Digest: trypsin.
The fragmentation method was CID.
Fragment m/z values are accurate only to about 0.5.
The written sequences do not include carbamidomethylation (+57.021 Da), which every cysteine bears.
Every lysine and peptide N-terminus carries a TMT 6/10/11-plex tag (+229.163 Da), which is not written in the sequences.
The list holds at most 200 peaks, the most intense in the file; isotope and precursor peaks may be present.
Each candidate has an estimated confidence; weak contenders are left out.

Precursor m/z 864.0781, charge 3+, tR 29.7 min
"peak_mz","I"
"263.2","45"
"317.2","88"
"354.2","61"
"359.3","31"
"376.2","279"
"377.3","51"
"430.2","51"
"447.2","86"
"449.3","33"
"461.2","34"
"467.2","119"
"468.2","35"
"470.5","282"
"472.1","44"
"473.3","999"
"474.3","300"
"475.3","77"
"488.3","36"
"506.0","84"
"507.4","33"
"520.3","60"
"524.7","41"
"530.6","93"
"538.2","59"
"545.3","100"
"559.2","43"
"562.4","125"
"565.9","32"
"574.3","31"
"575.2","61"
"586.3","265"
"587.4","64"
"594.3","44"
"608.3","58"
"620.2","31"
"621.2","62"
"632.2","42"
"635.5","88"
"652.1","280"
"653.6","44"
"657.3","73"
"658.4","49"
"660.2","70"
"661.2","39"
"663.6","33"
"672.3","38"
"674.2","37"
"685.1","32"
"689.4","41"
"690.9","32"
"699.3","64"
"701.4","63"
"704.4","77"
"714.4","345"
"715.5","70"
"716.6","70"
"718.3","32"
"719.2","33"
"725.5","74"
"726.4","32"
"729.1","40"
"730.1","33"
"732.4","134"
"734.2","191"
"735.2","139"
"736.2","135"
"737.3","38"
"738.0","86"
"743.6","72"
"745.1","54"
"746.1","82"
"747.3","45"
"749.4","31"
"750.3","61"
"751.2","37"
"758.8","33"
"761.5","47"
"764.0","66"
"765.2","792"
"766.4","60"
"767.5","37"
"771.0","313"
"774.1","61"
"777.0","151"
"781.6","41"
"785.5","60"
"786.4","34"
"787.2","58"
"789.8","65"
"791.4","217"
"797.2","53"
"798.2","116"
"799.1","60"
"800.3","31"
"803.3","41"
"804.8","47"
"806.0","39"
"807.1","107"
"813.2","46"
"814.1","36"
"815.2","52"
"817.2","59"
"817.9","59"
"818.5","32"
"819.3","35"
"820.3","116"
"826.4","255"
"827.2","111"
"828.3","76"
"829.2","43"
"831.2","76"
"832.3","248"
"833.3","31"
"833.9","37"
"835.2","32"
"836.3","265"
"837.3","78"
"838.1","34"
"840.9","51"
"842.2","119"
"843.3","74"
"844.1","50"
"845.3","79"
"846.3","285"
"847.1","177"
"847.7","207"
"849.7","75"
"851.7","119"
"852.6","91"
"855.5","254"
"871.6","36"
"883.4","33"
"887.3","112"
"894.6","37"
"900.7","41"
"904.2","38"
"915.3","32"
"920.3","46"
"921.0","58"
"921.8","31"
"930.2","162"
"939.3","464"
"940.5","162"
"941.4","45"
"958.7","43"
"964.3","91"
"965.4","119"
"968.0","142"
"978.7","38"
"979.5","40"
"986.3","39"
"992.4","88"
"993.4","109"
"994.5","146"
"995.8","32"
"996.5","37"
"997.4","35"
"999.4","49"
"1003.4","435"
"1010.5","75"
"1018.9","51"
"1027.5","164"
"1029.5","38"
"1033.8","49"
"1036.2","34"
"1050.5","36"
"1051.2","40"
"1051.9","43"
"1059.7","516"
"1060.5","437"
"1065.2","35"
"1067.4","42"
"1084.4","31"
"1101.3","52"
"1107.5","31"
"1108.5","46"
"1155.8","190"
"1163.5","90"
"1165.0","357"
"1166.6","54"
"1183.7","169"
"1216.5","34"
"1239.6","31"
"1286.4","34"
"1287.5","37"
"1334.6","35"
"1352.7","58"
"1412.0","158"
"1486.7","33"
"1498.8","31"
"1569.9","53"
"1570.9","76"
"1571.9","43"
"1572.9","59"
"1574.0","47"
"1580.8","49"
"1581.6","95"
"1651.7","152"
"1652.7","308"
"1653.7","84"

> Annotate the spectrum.
  317.2 a1
  376.2 y1
  377.3 y1 iso1
  470.5 y8++
  473.3 y2
  474.3 y2 iso1
  506.0 y9++
  574.3 b3
  586.3 y3
  587.4 y3 iso1
  714.4 y5
  715.5 y5 iso1
  785.5 y6
  786.4 y6 iso1
  826.4 b12++
  939.3 b15++
  964.3 a7
  965.4 y16++
  992.4 b7
  1003.4 b17++
  1059.7 b18++
  1651.7 b12

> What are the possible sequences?
#1 DNDSESDYM(+15.99)FMAPGAGAIPK - 0.90
#2 DNDSESDYMFM(+15.99)APGAGAIPK - 0.10
Too few site-determining ions to place the modification firmly.